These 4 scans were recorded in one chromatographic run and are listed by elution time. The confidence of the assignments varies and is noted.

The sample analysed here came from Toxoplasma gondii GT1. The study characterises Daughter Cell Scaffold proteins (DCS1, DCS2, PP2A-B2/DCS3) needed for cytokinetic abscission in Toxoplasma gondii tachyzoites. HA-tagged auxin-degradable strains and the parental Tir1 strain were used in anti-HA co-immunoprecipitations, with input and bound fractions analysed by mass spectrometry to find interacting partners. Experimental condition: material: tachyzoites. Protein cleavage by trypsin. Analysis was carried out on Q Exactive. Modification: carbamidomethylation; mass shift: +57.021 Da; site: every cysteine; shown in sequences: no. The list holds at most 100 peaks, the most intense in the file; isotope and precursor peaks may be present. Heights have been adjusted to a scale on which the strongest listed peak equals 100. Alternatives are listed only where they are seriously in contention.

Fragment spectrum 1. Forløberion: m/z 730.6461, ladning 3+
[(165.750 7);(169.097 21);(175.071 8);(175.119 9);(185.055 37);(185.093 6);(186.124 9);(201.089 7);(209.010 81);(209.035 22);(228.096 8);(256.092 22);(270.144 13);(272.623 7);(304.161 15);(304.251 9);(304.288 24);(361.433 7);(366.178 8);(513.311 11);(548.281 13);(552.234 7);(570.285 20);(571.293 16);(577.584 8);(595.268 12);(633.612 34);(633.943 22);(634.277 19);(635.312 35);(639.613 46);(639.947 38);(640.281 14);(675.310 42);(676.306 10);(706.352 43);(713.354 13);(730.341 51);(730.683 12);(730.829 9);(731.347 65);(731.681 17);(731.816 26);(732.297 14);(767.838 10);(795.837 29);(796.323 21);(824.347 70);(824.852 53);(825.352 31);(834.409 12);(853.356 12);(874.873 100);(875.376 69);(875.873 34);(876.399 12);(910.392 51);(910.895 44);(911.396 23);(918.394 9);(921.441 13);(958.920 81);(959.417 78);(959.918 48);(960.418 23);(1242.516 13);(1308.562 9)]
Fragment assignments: -
Rank 1: unidentified

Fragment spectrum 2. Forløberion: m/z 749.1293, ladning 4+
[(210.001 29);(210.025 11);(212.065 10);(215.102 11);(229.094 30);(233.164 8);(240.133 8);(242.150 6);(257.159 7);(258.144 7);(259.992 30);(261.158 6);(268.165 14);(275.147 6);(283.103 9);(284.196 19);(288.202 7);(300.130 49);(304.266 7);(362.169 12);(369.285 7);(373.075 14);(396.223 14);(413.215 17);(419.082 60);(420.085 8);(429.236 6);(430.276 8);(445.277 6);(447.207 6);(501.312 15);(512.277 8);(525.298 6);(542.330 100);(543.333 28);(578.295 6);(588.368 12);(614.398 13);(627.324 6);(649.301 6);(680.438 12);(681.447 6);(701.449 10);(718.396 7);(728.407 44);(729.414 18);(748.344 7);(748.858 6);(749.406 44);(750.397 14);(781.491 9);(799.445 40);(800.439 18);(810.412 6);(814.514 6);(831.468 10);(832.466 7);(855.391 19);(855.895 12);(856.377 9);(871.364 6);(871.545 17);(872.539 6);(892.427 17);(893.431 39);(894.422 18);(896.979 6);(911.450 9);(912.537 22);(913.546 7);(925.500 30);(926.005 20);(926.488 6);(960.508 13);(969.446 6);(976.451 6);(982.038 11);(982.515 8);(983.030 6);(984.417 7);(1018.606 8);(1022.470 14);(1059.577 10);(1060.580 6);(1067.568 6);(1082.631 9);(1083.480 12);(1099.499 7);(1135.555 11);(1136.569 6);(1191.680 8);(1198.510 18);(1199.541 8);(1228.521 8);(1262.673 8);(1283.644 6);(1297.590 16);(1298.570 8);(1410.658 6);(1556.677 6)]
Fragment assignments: y4 445.277, y5 542.330, y6 728.407, y7 799.445, y8 912.537, y10 1082.631, b2 229.094, b3 300.130, b4 413.215, b5 512.277, b16++ 855.391, y2-H2O 257.159, y2-NH3 258.144, y5-NH3 525.298, b2-NH3 212.065, b3-NH3 283.103, internal AGL 242.150, internal PGI 268.165, internal AIV 284.196, internal PGIQ 396.223, y5 isotope 543.333, y6 isotope 729.414, b16++ isotope 855.895, y8 isotope 913.546
Rank 1: NNAIVGNIGHFDNEVDMAGLLAWPGIQK
Conf.: 0.90
Theoretical neutral mass: 2992.4865 Da
Cleavages seen: 11 of 27
Organism: Toxoplasma gondii

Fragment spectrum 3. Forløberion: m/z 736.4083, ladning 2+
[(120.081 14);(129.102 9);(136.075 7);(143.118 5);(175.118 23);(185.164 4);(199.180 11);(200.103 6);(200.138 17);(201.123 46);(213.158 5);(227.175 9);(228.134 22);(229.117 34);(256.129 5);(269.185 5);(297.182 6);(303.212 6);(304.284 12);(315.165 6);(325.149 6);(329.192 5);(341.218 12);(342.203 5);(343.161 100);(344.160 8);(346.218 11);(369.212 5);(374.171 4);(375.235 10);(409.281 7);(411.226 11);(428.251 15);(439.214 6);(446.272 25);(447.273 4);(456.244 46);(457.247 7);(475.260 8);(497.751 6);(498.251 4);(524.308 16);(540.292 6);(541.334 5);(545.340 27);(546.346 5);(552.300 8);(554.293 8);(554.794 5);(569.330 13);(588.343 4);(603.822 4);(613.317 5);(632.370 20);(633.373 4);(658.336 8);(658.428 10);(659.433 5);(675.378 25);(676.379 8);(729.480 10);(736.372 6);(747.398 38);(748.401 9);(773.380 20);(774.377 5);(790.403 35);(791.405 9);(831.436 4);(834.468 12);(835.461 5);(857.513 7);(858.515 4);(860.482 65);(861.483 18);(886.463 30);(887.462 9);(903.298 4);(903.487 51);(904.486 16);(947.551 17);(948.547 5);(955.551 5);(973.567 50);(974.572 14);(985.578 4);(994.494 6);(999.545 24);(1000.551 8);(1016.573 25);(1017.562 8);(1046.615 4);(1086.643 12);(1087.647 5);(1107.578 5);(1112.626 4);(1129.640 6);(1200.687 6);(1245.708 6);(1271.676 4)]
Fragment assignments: -
Rank 1: unidentified
Several fragments fit a peptide of similar m/z: LIAQVISSLTASLR, 2+, precursor 736.45. Ions: y1 175.118, b2 227.175, y3 375.235, y4 446.272, y8 834.468, y9 947.551, y10 1046.615, y12 1245.708

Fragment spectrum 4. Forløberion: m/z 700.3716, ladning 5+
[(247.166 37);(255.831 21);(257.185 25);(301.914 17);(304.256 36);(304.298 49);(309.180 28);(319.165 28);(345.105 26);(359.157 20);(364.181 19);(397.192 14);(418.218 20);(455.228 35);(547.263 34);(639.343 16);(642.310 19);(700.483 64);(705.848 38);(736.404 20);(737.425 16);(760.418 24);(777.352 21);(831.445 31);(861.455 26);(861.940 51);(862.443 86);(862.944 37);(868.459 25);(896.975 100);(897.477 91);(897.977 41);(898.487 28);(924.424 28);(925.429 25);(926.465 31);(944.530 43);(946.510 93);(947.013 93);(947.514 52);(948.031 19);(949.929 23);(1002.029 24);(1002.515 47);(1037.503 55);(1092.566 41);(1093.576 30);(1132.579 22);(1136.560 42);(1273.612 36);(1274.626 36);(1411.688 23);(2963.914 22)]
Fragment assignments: y3 418.218, y4 547.263, y6 777.352, y7 924.424, y8 1037.503, y9 1136.560, y10 1273.612, y11++ 705.848, y14++ 868.459, y15++ 896.975, y16++ 946.510, y17-NH3++ 1002.029, y15++ isotope 897.477, y15++ 2nd isotope 897.977, y7 isotope 925.429, y16++ isotope 947.013, y16++ 2nd isotope 947.514, y10 isotope 1274.626
Rank 1: SIAGPDGKPLADLGWQVGVILHHVLFTEEWGR
Conf.: 0.90
Theoretical neutral mass: 3496.8256 Da
Cleavages seen: 11 of 31